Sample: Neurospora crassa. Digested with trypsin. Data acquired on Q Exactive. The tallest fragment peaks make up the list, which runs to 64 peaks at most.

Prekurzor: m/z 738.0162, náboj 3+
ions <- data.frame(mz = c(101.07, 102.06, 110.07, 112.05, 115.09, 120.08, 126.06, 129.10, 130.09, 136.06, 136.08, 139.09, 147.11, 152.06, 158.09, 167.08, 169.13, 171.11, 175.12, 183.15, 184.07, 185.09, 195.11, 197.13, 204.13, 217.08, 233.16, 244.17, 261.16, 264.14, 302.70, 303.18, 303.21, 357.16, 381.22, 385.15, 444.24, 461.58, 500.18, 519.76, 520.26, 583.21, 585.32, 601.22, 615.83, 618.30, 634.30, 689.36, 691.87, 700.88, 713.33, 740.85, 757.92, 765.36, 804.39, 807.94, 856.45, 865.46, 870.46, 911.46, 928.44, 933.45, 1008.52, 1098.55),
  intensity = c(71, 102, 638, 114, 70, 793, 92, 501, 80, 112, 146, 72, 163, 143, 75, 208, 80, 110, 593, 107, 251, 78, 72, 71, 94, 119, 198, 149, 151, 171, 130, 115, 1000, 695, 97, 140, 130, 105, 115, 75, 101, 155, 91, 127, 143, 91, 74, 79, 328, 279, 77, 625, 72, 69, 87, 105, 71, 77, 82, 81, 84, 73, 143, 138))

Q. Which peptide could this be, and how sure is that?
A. (pyro)-QGS(ph)FDTLGILTEPTDRDKR 0.98

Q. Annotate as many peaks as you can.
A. y1 at 175.12 | y2 at 303.21 | y5 at 689.36 | y7(2+) at 444.24 | y10(2+) at 615.83 | y12(2+) at 700.88 | y14(2+) at 807.94 | y15(2+) at 865.46 | y1-NH3 at 158.09 | y12-H2O(2+) at 691.87 | y15-H2O(2+) at 856.45 | b4-H3PO4 at 385.15 | b5-H3PO4 at 500.18 | b6-H3PO4 at 601.22 | b11-H3PO4 at 1098.55 | imm(Q) at 101.07 | imm(E) at 102.06 | imm(F) at 120.08